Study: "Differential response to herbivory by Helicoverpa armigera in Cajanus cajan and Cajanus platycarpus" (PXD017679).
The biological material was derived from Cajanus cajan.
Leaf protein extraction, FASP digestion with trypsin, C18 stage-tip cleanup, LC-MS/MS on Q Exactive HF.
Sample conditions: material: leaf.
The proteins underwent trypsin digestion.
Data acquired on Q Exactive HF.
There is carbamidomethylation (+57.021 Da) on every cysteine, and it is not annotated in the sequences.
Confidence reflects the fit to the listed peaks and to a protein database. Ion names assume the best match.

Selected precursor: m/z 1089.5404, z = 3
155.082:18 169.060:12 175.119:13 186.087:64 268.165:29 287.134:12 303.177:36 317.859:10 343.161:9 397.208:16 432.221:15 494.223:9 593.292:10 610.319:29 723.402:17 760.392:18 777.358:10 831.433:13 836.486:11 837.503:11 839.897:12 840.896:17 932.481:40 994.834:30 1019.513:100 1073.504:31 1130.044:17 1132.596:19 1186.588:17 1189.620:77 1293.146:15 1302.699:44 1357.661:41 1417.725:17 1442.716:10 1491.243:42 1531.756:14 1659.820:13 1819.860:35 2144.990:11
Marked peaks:
155.082: internal PG
169.060: b2-NH3
175.119: y1
186.087: b2
268.165: internal PGI
287.134: b3
303.177: y3
343.161: internal ENV
397.208: internal PGIE
432.221: y4
610.319: internal PGIENV
760.392: y7
831.433: y8
932.481: y9
1019.513: y10
1132.596: y11
1189.620: y12
1302.699: y13
1417.725: y14
1531.756: y15
1659.820: y16
1819.860: y17
2144.990: y20
Likeliest peptide: ANTPGIENVIISTHCQNDLGLSTANTLEGAR
Probability correct: 99%
Modified residues: only the fixed ones; Elemental formula: C135H224N42O50S; Share of listed intensity explained: 68%; Protein match: 2-isopropylmalate synthase (KK1_008131, A0A151U7Z0)